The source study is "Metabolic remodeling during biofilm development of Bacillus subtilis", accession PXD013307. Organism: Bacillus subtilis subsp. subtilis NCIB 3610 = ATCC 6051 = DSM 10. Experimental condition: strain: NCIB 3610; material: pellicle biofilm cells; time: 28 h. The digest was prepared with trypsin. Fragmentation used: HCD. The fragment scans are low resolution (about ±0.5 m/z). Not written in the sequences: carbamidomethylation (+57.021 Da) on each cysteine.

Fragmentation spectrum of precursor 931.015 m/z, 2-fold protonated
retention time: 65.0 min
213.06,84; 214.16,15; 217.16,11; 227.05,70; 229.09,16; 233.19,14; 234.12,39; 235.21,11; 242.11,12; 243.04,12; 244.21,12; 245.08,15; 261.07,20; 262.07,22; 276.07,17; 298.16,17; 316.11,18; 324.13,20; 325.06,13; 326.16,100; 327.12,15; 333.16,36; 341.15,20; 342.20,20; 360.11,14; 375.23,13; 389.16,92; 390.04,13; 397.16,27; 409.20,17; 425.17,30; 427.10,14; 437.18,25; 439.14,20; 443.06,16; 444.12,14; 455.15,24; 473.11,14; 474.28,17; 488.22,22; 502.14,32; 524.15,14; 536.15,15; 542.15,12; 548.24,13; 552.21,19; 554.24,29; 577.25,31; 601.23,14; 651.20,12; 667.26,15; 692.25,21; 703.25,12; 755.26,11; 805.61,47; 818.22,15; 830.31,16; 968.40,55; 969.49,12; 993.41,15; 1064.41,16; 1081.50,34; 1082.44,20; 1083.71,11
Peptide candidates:
1. LFQIVPVAGMVFGAAANR, highly likely
Mods: none | Calculated monoisotopic mass: 1860.0080 Da | Explained intensity: 23% | Measured neutral mass: 1860.015 Da | Order not fixed by the main ion series: L1-F2, I4-V5, P6-V7, G9-M10, V11-A15, A16-R18
Annotation:
233.19,a2
243.04,b2-H2O
261.07,b2
342.20,y3-H2O
360.11,y3
389.16,b3
390.04,b3 13C
474.28,a4
502.14,y5 or b4
542.15,y6-NH3
601.23,b5
805.61,y8
993.41,y10
1064.41,y11